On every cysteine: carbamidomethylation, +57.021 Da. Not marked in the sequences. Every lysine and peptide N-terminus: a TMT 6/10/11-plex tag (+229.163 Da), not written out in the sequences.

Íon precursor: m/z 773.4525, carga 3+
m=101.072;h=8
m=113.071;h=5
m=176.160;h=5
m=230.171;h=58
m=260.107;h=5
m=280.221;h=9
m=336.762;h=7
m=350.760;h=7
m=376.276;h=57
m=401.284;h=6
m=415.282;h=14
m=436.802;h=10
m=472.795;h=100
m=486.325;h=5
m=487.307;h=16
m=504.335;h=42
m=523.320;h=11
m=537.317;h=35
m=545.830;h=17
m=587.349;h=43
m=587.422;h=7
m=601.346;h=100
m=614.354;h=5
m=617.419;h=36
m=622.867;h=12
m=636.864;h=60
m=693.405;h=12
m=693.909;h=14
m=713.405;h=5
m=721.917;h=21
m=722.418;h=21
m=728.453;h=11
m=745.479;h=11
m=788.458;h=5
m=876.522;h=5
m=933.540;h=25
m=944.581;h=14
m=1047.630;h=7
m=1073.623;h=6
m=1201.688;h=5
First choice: KIEDEQALGMQLQK - firm
PTMs: only the fixed ones | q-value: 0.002 | Measured neutral mass: 2317.336 Da
Fragment annotation: 101.072: imm Q, 230.171: cleaved tag, 260.107: internal MQ, 350.760: b(2)²⁺, 376.276: y(1), 415.282: b(3)²⁺, 472.795: b(4)²⁺, 486.325: y(2)-H2O, 487.307: y(2)-NH3, 504.335: y(2), 537.317: b(5)²⁺, 601.346: b(6)²⁺, 617.419: y(3), 636.864: b(7)²⁺, 693.405: b(8)²⁺, 693.909: b(8)²⁺ iso1, 713.405: b(9)-NH3²⁺, 721.917: b(9)²⁺, 722.418: b(9)²⁺ iso1, 728.453: y(4)-NH3, 745.479: y(4), 876.522: y(5), 933.540: y(6), 944.581: b(4), 1073.623: b(5), 1201.688: b(6)

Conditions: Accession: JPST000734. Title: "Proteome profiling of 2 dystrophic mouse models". The biological material was derived from Mus musculus. The sample: strain: C57BL/6 background; material: tibialis anterior muscle; health: mixed: healthy and Duchenne muscular dystrophy models; time: 80 weeks of age; multiplexed genotypes: wild type, mdx, mdx52 (3 mice each); fraction: IEF fraction 64. The digestion used trypsin. Spectra were recorded on Q Exactive using HCD fragmentation.